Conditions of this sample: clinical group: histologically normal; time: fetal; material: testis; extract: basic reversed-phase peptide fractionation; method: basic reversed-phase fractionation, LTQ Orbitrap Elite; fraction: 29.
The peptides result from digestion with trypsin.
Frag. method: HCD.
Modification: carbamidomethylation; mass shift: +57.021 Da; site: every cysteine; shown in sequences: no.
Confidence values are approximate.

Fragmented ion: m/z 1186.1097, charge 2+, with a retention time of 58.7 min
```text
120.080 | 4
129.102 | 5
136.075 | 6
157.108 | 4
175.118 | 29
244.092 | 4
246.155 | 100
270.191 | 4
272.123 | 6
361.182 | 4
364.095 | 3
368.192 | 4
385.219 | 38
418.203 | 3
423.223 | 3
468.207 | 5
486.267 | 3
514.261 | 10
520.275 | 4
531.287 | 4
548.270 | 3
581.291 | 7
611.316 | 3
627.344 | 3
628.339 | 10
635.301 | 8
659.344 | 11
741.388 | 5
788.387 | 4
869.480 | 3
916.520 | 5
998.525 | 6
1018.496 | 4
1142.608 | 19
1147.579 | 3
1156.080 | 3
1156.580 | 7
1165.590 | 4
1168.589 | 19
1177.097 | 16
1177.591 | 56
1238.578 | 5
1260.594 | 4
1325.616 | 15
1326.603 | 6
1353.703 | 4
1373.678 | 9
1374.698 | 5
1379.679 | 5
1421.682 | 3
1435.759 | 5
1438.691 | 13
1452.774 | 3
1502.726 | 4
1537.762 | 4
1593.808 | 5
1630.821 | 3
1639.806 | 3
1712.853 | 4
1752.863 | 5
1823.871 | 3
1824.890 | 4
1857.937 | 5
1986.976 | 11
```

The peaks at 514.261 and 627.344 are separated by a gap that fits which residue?
Spacing 113.083 -> leucine or isoleucine (L/I), residue mass 113.084.

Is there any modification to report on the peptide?
No modifications to list.

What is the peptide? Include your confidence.
RIDEINKELNQVMEQLGDAR, probability 99%

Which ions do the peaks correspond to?
y1-H2O = 157.108, y1 = 175.118, int. GDA = 244.092, y2 = 246.155, b2 = 270.191, y3 = 361.182, b3-NH3 = 368.192, b3 = 385.219, y4 = 418.203, a4 = 486.267, b4 = 514.261, y5 = 531.287, b5 = 627.344, y6 = 659.344, b6 = 741.388, y7 = 788.387, b7 = 869.480, b8 = 998.525, y9 = 1018.496, prec-H2O++ = 1177.097, prec-NH3++ = 1177.591, y11 = 1260.594, b11 = 1353.703, y12 = 1373.678, b12-NH3 = 1435.759, b12 = 1452.774, y13 = 1502.726, y14 = 1630.821, b14 = 1712.853, y16 = 1857.937, y17 = 1986.976

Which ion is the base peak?
m/z 246.155 is due to y2, that is, the last 2 residues (AR), charge 1+.

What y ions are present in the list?
y1, y2, y3, y4, y5, y6, y7, y9, y11, y12, y13, y14, y16 and y17.

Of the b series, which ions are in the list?
b2, b3, b4, b5, b6, b7, b8, b11, b12 and b14.

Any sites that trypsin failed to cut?
The sequence shows 2: after R1 and K7.